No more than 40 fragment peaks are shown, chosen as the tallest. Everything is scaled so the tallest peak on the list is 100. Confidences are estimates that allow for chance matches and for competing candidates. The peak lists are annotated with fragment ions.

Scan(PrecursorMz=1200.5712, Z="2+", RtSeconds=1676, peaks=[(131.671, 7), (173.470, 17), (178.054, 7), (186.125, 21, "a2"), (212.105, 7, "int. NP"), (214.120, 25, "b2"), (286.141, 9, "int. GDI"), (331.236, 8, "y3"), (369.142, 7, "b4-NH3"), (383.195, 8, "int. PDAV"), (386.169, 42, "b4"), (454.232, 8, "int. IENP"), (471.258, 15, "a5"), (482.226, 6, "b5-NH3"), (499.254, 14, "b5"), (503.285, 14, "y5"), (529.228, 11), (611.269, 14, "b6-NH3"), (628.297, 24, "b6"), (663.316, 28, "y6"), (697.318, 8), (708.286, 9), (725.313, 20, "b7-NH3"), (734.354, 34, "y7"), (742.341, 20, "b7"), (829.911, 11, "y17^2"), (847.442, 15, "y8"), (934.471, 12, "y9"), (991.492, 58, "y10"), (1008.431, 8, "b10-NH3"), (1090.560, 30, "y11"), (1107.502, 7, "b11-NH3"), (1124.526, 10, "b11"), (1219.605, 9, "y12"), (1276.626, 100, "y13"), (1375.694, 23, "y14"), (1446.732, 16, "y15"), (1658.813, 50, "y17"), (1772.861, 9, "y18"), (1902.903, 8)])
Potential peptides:
* NVGDIENPDAVGEVGSLAC(cam)GDALK (0.99)
Mods: carbamidomethylation on C19 | Elemental formula: C99H162N28O39S | Precursor error: +0.2 ppm | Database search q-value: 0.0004 | Observed mass: 2399.128 Da

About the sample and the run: This sample is of Candidatus Kuenenia stuttgartensis origin. French press lysis, SEC (Superdex 200, 100 mM ammonium bicarbonate), GAPDH internal standard, DTT/IAA, trypsin digestion, C18 desalting, nano-LC-MS/MS on Orbitrap Fusion, 60 min gradient. Conditions of this sample: run type: fraction series; strain: CSTR1; material: cell extract; extract: size exclusion fraction F18 (0.5 mL); fraction: F18. The peptides result from digestion with trypsin. MS/MS on Orbitrap Fusion, fragmentation by HCD.